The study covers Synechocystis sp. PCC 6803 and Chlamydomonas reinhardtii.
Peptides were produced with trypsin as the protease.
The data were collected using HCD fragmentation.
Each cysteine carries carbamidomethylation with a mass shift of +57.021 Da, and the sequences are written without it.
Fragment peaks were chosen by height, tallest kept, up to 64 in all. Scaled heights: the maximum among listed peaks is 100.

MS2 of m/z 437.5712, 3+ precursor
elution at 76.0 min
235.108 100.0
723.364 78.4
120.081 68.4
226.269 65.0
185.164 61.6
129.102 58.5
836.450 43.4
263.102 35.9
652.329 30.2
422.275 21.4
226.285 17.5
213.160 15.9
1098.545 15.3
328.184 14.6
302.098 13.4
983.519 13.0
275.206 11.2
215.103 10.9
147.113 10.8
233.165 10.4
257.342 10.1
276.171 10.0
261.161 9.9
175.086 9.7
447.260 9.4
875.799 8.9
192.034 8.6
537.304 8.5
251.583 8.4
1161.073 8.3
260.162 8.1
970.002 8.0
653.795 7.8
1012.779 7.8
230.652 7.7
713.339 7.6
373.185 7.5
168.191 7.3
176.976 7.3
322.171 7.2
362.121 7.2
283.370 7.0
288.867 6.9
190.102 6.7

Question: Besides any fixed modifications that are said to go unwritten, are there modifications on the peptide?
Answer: No, none.

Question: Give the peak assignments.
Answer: 147.113: y1 +K, 275.206: y2 +K, 422.275: y3 +F, 537.304: y4 +D, 652.329: y5 +D, 723.364: y6 +A, 836.450: y7 +L, 983.519: y8 +F, 1098.545: y9 +D, 213.160: b2 +IV, 328.184: b3 +D, 129.102: y1-H2O, 185.164: a2, 215.103: internal-VD, 233.165: internal-FL-CO, 235.108: internal-DF-CO, 261.161: internal-FL, 263.102: internal-DF, 276.171: internal-FK, 302.098: internal-ADD, 120.081: F immonium

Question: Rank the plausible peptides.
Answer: IVDFLADDFKK (secure)

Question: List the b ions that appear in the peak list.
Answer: b2 and b3.

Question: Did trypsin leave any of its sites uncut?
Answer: Cleavage did not occur after K10; the total is 1.